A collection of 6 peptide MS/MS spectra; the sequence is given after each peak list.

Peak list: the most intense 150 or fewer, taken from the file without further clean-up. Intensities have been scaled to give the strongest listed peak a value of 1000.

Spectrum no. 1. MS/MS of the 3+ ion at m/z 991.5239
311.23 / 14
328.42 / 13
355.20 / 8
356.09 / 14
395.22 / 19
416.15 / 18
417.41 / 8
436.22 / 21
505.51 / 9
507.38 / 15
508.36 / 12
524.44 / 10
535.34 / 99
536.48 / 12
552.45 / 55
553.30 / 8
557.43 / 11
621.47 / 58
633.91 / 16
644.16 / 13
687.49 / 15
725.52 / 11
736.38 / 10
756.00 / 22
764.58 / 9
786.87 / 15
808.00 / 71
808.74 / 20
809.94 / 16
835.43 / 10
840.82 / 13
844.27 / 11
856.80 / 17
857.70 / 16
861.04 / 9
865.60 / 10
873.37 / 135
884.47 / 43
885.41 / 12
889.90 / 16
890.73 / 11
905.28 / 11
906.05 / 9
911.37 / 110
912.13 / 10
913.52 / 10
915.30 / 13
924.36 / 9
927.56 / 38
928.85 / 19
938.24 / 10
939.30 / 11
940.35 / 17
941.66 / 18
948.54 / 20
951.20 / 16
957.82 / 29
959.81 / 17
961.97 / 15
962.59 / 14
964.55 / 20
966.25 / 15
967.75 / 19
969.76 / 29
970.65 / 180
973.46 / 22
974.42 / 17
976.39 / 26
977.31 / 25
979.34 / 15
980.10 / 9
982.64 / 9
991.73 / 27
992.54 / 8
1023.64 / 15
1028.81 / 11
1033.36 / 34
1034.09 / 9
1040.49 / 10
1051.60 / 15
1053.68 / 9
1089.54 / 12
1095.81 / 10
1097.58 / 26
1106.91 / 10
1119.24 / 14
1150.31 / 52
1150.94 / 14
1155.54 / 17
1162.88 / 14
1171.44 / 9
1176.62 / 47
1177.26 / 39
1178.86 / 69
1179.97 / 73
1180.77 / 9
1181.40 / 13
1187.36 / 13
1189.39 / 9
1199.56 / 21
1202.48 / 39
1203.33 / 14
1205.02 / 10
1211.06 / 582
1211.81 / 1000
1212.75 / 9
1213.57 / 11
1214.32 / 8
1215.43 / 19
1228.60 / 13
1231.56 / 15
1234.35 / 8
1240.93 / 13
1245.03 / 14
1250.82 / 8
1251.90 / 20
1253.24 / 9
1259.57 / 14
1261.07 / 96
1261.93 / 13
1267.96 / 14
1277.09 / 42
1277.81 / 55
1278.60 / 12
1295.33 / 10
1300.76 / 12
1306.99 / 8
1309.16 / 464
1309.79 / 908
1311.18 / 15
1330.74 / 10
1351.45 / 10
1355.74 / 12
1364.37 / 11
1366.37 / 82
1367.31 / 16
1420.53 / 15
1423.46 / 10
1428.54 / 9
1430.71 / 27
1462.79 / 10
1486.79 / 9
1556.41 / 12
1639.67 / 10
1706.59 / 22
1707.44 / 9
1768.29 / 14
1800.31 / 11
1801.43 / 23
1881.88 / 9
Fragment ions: y13^2 at 756.00 | y16^2 +GAE at 884.47 | y18^2 +AI at 976.39 | y19^2 +I at 1033.36 | y22^2 +PMQ at 1211.06 | y22^3 at 808.00 | y23^2 +V at 1261.07 | y24^2 +P at 1309.16 | y24^3 at 873.37 | y25^2 +N at 1366.37 | y25^3 at 911.37 | y27^2 +GA at 1430.71 | b6 at 552.45 | b18^2 at 927.56 | b23^2 at 1176.62 | y9-H2O at 973.46 | b5-NH3 at 436.22 | b6-NH3 at 535.34 | b6-NH3 13C at 536.48 | b6 13C at 553.30 | y9-H2O 13C at 974.42
Candidate: LGANPVPMQIAIGAEEDFKGVVDLITM(+15.99)K
Probability correct: 99%
Explained intensity: 33%

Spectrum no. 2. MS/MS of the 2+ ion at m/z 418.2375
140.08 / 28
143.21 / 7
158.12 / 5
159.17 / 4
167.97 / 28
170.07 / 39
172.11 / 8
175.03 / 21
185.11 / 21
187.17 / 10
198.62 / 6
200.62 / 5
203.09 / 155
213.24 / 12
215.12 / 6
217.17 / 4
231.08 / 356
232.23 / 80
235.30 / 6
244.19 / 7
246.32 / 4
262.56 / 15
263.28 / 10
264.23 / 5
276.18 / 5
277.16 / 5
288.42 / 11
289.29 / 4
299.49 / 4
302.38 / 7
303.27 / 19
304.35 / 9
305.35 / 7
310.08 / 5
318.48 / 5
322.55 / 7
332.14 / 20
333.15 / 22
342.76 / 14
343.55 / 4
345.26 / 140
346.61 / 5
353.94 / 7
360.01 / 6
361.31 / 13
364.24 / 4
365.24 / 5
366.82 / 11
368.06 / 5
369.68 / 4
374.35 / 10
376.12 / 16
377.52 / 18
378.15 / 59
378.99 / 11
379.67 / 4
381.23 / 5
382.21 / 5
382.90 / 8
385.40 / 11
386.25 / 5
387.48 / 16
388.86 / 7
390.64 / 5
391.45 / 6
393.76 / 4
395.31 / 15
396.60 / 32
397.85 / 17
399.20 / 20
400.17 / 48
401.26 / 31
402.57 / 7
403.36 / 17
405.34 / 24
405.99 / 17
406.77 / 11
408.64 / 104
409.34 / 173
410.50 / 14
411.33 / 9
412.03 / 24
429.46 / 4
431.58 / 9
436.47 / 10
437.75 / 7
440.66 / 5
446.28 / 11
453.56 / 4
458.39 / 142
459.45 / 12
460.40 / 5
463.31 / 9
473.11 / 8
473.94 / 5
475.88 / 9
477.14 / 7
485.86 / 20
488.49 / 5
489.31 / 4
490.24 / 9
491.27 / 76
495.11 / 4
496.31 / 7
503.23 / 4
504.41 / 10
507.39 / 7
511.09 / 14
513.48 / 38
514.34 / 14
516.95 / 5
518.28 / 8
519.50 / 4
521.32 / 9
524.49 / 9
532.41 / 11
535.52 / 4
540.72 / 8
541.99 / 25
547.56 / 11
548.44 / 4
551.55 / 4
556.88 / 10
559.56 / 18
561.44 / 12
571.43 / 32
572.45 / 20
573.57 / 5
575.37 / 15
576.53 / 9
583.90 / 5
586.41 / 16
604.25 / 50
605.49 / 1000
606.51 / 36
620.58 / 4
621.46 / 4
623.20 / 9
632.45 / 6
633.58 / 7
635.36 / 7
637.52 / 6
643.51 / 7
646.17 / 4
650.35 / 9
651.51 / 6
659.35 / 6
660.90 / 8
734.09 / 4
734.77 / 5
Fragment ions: y1 +R at 175.03 | y3 +IG at 345.26 | y4 +L at 458.39 | y5 +F at 605.49 | b2 +TE at 231.08 | b3 +F at 378.15 | b4 +L at 491.27 | b5 +I at 604.25 | a2 at 203.09 | parent-H2O^2 at 409.34 | b3 13C at 378.99 | y4 13C at 459.45 | y5 13C at 606.51
Candidate: TEFLIGR
Probability correct: 99%
Explained intensity: 58%

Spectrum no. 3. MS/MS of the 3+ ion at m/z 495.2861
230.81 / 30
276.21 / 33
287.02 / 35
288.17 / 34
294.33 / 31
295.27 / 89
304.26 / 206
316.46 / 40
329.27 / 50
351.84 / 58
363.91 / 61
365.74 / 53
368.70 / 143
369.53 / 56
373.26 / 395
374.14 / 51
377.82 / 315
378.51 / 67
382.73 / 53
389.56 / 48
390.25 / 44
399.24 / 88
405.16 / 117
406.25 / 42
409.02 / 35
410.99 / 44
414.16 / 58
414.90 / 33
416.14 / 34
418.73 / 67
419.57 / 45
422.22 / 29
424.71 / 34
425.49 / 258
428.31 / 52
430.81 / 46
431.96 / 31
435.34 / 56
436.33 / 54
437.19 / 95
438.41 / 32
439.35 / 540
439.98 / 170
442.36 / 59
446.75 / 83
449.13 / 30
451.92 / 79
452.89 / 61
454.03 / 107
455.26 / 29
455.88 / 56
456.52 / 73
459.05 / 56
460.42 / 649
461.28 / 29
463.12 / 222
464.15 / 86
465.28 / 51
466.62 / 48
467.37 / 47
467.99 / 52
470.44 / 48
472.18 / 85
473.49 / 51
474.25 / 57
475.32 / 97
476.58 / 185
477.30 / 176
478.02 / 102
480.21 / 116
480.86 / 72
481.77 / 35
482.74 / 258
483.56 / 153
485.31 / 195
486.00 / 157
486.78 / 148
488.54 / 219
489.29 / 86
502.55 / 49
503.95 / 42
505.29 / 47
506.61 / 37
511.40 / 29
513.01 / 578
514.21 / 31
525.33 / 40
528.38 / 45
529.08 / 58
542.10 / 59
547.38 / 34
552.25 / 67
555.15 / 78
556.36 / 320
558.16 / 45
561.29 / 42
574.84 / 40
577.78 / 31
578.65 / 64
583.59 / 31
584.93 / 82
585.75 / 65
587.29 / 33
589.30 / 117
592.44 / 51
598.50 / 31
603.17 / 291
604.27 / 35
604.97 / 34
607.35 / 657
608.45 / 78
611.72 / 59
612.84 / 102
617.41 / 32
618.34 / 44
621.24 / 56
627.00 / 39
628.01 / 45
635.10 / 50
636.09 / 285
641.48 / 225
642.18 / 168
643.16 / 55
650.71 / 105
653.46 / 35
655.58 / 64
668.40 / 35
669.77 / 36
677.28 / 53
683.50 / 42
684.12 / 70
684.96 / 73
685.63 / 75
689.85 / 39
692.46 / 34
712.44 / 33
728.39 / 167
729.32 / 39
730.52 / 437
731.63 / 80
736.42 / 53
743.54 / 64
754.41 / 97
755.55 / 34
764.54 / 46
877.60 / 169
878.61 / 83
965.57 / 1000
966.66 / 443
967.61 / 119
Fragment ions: y2 +TR at 276.21 | y3 +P at 373.26 | y4 +S at 460.42 | y5 +F at 607.35 | y5^2 at 304.26 | y6 +F at 754.41 | y6^2 at 377.82 | y8^2 +GI at 463.12 | b6 at 617.41 | b7 +I at 730.52 | b8 +F at 877.60 | b8^2 at 439.35 | b9^2 +F at 513.01 | b10^2 +S at 556.36 | y3 13C at 374.14 | y4 13C at 461.28 | y5 13C at 608.45 | b7 13C at 731.63 | y6 13C at 755.55 | b8 13C at 878.61
Candidate: LLHVPGIFFSPTR
Probability correct: 99%
Explained intensity: 32%

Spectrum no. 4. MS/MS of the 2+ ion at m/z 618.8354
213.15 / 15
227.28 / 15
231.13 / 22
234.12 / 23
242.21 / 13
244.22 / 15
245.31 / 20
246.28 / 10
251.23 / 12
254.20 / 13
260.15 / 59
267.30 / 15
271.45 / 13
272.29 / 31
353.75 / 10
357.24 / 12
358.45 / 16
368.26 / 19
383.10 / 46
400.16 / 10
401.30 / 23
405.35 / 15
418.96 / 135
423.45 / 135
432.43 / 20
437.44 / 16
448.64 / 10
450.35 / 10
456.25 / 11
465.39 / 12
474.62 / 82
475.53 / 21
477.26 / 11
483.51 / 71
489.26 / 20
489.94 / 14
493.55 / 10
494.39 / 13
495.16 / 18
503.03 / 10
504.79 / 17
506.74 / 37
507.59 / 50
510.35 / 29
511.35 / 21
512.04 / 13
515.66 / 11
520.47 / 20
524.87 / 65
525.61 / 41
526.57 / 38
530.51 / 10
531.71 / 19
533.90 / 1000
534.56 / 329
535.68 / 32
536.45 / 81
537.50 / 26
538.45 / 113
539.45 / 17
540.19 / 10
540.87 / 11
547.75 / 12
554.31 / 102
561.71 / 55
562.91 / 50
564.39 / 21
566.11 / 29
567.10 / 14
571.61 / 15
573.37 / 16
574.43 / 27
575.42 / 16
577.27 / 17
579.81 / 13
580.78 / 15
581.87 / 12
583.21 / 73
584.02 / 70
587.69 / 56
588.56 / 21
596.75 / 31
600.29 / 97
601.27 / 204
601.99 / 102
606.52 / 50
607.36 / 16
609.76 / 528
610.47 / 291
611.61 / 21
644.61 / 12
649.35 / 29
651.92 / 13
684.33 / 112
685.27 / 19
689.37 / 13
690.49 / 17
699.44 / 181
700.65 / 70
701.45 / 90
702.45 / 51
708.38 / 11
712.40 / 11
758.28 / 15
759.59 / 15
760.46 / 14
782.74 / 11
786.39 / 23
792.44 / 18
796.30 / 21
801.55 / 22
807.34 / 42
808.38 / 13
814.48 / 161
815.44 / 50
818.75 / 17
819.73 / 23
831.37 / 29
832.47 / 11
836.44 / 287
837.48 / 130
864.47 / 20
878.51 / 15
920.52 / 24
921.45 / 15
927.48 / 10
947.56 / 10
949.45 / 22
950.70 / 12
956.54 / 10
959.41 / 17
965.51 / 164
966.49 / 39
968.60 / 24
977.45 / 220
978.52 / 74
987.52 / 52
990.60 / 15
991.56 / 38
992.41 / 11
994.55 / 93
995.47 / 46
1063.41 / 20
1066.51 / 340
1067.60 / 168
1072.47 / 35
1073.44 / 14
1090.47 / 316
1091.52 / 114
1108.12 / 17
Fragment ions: y2 +IK at 260.15 | y3 +Y at 423.45 | y4 +L at 536.45 | y5 +Y at 699.44 | y6 +H at 836.44 | y6^2 at 418.96 | y7 +E at 965.51 | y8 +T at 1066.51 | y8^2 at 533.90 | b3 +AVT at 272.29 | b4 +E at 401.30 | b5 +H at 538.45 | b6 +Y at 701.45 | b7 +L at 814.48 | b8 +Y at 977.45 | b9 +I at 1090.47 | b4-H2O at 383.10 | b9-H2O at 1072.47 | parent-H2O^2 at 609.76 | y4 13C at 537.50 | b5 13C at 539.45 | b6 13C at 702.45 | b7 13C at 815.44 | y6 13C at 837.48 | y7 13C at 966.49 | b8 13C at 978.52 | y8 13C at 1067.60 | b9-H2O 13C at 1073.44 | b9 13C at 1091.52
Candidate: AVTEHYLYIK
Probability correct: 99%
Explained intensity: 54%

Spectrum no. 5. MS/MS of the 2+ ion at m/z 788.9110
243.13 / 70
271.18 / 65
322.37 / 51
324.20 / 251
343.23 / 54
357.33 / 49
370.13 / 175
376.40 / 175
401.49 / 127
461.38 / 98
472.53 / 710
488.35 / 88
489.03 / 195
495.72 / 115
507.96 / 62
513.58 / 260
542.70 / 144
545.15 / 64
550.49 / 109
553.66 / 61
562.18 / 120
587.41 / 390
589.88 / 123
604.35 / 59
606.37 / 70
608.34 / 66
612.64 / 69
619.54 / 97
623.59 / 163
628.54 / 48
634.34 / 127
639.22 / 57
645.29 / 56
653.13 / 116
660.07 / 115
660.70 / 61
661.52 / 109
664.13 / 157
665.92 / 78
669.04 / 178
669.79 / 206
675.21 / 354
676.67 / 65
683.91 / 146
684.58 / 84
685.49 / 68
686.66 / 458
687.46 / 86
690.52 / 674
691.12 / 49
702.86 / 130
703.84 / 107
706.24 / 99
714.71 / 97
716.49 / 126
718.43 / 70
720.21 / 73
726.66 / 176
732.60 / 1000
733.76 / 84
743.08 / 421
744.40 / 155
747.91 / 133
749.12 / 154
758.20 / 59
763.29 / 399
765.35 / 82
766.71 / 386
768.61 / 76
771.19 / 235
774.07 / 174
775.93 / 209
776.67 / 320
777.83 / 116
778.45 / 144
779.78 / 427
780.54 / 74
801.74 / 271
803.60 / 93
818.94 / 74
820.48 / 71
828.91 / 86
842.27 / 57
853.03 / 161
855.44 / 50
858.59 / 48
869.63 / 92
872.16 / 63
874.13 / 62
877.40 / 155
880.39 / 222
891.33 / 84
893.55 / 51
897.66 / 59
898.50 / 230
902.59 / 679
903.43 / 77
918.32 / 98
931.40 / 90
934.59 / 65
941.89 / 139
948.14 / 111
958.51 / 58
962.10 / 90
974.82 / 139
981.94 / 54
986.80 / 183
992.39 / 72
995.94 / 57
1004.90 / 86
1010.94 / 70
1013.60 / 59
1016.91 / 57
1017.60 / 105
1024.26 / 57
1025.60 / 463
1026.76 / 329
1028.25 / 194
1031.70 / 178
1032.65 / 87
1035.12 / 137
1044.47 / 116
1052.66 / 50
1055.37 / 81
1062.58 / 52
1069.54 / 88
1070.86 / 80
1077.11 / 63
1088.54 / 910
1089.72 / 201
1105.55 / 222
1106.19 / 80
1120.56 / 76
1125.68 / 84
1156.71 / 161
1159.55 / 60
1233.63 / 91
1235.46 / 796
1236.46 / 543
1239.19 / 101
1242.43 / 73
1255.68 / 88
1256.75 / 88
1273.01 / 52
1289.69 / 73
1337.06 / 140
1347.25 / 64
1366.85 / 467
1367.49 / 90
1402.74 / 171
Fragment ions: y4 at 472.53 | y5 +D at 587.41 | y6 +V at 686.66 | y8 +TD at 902.59 | y9 +E at 1031.70 | y10 +G at 1088.54 | y11 +F at 1235.46 | y12 +M at 1366.85 | y12^2 at 683.91 | y13^2 +P at 732.60 | b6 at 675.21 | b7 +T at 776.67 | b8 +D at 891.33 | b10 +VD at 1105.55 | b12 +AI at 1289.69 | b13 +L at 1402.74 | y2-NH3 at 271.18 | y9-H2O at 1013.60 | b3-H2O at 324.20 | a4 at 461.38 | y3 or y7^2 at 401.49 | parent-H2O^2 at 779.78 | b7 13C at 777.83 | y8 13C at 903.43 | y9 13C at 1032.65 | y10 13C at 1089.72 | y11 13C at 1236.46
Candidate: LPMFGETDVDAILR
Probability correct: 99%
Explained intensity: 38%

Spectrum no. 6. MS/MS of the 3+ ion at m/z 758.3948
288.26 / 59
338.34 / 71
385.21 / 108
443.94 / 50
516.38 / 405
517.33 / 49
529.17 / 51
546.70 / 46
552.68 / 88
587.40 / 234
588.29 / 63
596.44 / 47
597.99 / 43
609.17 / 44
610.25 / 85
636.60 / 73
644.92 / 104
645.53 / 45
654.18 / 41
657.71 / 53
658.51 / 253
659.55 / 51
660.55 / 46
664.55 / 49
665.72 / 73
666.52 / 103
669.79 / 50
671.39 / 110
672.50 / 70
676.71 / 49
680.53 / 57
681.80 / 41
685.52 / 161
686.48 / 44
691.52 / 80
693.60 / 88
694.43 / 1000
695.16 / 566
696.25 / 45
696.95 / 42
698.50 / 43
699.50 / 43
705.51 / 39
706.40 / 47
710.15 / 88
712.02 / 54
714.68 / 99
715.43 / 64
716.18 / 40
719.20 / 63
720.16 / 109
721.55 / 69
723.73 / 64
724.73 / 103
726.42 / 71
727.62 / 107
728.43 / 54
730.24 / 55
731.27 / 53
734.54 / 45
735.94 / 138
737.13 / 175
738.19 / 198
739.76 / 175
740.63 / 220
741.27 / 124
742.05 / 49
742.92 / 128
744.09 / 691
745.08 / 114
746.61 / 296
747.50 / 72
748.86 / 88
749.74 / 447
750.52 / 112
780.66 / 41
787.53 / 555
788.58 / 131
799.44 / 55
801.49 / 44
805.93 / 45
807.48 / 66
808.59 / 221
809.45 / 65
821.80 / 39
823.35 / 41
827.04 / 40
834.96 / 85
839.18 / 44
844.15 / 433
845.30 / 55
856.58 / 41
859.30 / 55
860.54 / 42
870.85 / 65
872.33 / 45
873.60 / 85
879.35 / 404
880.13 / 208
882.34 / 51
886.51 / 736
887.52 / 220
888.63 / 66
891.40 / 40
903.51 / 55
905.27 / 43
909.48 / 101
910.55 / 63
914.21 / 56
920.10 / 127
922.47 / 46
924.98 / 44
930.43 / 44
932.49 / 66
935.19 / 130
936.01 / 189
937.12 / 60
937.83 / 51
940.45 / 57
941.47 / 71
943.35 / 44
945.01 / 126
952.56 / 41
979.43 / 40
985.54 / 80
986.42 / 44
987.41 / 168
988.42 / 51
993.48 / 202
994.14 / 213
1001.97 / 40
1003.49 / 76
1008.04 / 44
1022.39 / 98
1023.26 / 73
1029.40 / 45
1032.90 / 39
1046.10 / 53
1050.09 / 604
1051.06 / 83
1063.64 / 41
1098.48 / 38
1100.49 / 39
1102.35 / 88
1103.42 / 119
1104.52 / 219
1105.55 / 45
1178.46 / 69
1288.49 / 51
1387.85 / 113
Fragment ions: y2 +LR at 288.26 | y5 +ADI at 587.40 | y6 +A at 658.51 | y7 +E at 787.53 | y8 +V at 886.51 | y9 +V at 985.54 | y12^2 +NQN at 671.39 | y16^2 at 807.48 | y19^2 +MGS at 945.01 | b11 at 932.49 | b14^2 +NQN at 644.92 | b15 +V at 1387.85 | b15^2 at 694.43 | b16^2 +V at 744.09 | b17^2 +E at 808.59 | b18^2 +A at 844.15 | b21^2 +ADI at 993.48 | b22^2 +L at 1050.09 | y19-H2O^2 at 936.01 | b15-H2O^2 at 685.52 | b18-H2O^2 at 834.96 | y4 or b5 at 516.38 | b19^2 or y18^2 at 879.35 | y5 13C at 588.29 | y6 13C at 659.55 | y7 13C at 788.58 | y8 13C at 887.52 | y9 13C at 986.42
Candidate: TGLIMGSGGASNQNVVEAADILR
Probability correct: 99%
Explained intensity: 43%

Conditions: The study's record names Bathymodiolus thermophilus and Bathymodiolus azoricus. enzyme=trypsin. Fragments were measured at unit resolution, so match them within 0.5 m/z.